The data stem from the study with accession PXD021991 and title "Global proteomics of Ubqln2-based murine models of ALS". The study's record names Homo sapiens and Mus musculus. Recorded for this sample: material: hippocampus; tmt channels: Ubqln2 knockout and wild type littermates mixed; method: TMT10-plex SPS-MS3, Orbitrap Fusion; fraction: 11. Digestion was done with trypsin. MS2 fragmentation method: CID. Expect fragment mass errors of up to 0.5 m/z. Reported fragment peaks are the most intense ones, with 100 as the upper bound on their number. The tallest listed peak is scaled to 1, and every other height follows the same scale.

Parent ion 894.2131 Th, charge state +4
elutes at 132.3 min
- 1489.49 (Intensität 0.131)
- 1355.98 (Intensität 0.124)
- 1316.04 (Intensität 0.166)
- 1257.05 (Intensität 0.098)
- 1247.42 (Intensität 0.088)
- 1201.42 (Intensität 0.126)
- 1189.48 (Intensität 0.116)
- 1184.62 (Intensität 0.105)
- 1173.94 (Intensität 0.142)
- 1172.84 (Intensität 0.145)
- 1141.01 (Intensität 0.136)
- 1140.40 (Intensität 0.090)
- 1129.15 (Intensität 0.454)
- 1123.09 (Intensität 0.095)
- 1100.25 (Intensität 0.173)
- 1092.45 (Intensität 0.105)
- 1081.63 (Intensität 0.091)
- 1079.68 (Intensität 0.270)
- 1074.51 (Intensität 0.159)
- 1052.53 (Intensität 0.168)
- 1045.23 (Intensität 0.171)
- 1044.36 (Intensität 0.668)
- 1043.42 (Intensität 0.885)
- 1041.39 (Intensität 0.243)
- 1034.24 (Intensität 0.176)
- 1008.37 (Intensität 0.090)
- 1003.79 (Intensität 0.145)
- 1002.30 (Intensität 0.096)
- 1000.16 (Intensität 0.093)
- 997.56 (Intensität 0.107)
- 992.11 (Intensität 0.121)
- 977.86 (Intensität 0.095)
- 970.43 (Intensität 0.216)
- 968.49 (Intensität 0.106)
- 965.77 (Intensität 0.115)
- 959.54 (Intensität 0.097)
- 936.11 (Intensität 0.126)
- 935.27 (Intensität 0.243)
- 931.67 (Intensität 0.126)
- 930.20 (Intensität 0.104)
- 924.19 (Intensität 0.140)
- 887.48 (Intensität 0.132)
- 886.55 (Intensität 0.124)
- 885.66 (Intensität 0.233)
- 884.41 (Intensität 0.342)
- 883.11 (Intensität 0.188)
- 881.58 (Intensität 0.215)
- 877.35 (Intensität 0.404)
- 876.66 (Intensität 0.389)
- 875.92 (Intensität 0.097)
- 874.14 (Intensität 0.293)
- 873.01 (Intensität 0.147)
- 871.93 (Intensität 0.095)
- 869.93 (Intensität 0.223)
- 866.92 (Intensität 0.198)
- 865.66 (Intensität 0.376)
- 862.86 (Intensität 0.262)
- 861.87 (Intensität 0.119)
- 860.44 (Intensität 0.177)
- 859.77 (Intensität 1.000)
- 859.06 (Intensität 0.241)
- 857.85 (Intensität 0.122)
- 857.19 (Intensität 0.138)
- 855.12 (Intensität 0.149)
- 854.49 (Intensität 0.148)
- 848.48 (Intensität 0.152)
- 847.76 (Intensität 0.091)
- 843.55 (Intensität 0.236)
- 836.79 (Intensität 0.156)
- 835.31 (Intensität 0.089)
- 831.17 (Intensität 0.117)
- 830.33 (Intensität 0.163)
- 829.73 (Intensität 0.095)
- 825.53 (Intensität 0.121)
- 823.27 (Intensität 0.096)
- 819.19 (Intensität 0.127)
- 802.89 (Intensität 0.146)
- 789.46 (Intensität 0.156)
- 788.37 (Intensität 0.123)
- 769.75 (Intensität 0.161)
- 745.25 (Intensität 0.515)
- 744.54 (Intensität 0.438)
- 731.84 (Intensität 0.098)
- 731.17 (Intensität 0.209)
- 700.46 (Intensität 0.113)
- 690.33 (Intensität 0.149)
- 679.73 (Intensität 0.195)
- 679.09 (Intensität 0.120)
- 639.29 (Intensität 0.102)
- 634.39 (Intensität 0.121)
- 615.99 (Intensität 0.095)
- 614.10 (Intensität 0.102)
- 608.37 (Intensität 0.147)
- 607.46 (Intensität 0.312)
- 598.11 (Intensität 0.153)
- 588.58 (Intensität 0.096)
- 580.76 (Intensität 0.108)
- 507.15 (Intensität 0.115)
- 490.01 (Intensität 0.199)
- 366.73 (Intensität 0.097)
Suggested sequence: (+229.16)-VTAAEATAETGSGLPGAGSDLAVTGSDAVGPGSGGK(+229.16) (very likely, 90%)
PTMs: a TMT 6/10/11-plex tag on the N-terminus and a TMT 6/10/11-plex tag on K36 | Formula: C144[13C]8H251N39[15N]2O57 | Mass error: +0.6 ppm | Matched intensity: 13% | Backbone bonds with an ion: 4 of 35 | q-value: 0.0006 | Taxon: Mus musculus
Explained peaks:
- 634.39: y5
- 788.37: y7
- 887.48: y8
- 1100.25: y23++
- 877.35: b18-H2O++
- 745.25: y15++ or b14++
- 1043.42: y22++ or b21++